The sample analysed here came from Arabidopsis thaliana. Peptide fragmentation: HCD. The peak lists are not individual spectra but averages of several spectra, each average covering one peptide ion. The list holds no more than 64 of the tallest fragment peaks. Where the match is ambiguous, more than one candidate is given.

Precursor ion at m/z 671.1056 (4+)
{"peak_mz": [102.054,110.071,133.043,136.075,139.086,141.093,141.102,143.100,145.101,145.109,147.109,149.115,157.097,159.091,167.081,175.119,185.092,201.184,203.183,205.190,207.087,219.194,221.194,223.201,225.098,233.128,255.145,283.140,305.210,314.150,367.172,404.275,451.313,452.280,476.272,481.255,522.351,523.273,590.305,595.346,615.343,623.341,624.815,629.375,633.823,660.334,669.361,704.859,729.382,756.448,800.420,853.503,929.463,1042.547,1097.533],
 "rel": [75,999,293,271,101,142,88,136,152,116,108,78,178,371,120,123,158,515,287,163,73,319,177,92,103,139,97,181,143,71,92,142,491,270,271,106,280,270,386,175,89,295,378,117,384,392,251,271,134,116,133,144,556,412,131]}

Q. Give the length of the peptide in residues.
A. Residues: 18.

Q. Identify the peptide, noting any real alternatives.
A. [iTRAQ8plex]-FYNAEIHSAAFC[Carbamidomethyl]LPSFAK[iTRAQ8plex] (0.99)

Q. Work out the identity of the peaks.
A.
imm. H: 110.071
b5: 929.463
y1: 451.313
b6: 1042.547
b9-H2O^2+: 660.334
b7^2+: 590.305
b8^2+: 633.823
b8-H2O^2+: 624.815
imm. C(cam): 133.043
y2: 522.351
b10^2+: 704.859
imm. Y: 136.075
b1: 452.280
internal PS-CO: 157.097
internal PS: 185.092
y5: 853.503
whole tag: 305.210
b3: 729.382
b4: 800.420
internal PS-H2O: 167.081
y4: 756.448
internal HS: 225.098
internal HSAA: 367.172
b2: 615.343
imm. E: 102.054
internal HS-H2O: 207.087

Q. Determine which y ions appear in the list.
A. y1, y2, y4 and y5.